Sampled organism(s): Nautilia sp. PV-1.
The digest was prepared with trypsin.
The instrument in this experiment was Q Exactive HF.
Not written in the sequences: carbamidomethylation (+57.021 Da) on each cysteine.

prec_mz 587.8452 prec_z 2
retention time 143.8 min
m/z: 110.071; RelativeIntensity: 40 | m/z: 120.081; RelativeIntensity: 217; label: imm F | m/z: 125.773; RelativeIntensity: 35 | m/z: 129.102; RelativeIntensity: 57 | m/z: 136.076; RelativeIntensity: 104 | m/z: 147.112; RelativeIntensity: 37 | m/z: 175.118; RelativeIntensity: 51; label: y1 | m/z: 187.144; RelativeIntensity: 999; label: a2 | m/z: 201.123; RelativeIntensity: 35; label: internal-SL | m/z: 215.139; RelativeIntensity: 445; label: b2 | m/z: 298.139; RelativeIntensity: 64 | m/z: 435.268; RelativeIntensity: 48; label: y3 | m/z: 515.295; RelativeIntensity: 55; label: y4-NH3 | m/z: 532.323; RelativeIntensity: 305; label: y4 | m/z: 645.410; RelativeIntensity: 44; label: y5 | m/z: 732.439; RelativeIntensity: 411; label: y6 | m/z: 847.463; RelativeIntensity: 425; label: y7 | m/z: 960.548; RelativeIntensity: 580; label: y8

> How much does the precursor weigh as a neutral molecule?
The expression (m/z − 1.00728) × 2 evaluates to 1173.676 Da.

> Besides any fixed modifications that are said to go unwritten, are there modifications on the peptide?
No, nothing to report.

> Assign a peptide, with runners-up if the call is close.
TLLDSLPFIR, near certain, 99%